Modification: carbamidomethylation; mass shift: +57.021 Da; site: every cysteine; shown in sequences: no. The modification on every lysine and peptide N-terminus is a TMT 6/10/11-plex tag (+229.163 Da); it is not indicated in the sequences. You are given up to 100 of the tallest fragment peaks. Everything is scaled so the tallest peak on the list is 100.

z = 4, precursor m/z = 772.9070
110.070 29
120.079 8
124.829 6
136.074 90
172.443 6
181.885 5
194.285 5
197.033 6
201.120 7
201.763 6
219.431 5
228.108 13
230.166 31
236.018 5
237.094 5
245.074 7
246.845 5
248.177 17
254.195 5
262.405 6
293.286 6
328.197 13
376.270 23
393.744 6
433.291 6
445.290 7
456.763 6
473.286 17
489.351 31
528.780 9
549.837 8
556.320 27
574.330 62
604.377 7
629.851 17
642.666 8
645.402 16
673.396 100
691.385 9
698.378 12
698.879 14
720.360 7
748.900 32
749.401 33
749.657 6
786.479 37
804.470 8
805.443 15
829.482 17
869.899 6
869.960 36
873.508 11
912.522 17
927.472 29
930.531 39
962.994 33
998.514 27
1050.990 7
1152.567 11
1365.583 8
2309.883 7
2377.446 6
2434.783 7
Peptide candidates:
#1 GSVTVLSGYAADEITHCIRPQDIK, 99%
PTMs: only the fixed ones
Calculated monoisotopic mass: 3087.6429 Da
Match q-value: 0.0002
Protein match: RNA demethylase ALKBH5 (Alkbh5, Q3TSG4)
Protein positions: 252-275
Precursor neutral mass: 3087.599 Da
Residues whose order the peaks leave open: G1-V3, I18-R19, P20-Q21
Matched peaks: 110.070 (H immonium); 136.074 (Y immonium); 201.120 (VT internal); 230.166 (tag ion); 245.074 (DE internal); 376.270 (y1); 445.290 (a3); 473.286 (b3); 489.351 (y2); 549.837 (y7++); 556.320 (b4-H2O); 574.330 (b4); 604.377 (y3); 629.851 (y8++); 645.402 (a5); 673.396 (b5); 698.378 (y9++); 698.879 (y9++ M+1); 720.360 (y16+++); 748.900 (y10++); 749.401 (y10++ M+1); 786.479 (b6); 805.443 (y11++); 829.482 (y5); 869.960 (y12++); 873.508 (b7); 912.522 (b8-H2O); 927.472 (y13++); 930.531 (b8); 962.994 (y14++); 998.514 (y15++)

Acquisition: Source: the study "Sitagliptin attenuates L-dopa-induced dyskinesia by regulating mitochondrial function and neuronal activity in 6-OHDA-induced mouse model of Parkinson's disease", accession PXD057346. The material is from Mus musculus. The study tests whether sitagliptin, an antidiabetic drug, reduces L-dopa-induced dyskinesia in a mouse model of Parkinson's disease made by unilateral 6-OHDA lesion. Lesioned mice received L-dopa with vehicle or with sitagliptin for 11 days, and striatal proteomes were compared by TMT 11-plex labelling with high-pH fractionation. Sample conditions: run type: fraction series; material: striatum; mixed conditions: vehicle + L-dopa and sitagliptin + L-dopa; fraction: fraction 05. Digestion protease: trypsin. How were the spectra acquired? On Orbitrap Exploris 240, using HCD.